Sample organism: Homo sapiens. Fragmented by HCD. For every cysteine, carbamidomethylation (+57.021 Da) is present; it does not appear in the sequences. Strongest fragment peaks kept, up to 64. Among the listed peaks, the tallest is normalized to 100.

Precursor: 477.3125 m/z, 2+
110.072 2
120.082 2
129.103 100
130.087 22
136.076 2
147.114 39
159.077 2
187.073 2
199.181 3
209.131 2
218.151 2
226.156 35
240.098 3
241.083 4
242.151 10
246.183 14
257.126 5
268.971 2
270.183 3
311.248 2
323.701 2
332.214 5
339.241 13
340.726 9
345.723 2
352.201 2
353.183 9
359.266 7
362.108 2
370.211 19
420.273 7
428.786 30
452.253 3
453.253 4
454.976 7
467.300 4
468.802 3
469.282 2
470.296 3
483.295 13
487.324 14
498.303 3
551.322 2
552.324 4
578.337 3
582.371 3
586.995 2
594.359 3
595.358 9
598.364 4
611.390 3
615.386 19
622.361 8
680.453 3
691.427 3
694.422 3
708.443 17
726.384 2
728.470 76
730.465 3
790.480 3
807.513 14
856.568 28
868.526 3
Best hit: PKIQQLVK
Certainty: 0.99
Monoisotopic mass: 952.6070 Da | Mass error: +3.7 ppm | Explained intensity: 83% | Bonds covered: 7 of 7 | Measured neutral mass: 952.610 Da | Stretches of unproven order: none
Fragment annotation:
y1-18 129.103
y6 728.470
y1 147.114
b2 226.156
y7^2+ 428.786
y7 856.568
y1-17 130.087
y5 615.386
int(IQQ) 370.211
b6 708.443
y2 246.183
b7 807.513
y4 487.324
b3 339.241
int(IQQL) 483.295
int(IQ) 242.151
b5 595.358
y3 359.266
y7-17^2+ 420.273
int(QQ) 257.126
y5-17 598.364
b4 467.300
b5-17 578.337
y4-17 470.296
int(KIQQ) 498.303
a6 680.453
b7-17 790.480
parent-17^2+ 468.802
int(QQLV) 469.282
a3 311.248
b6-18^2+ 345.723
b2-17 209.131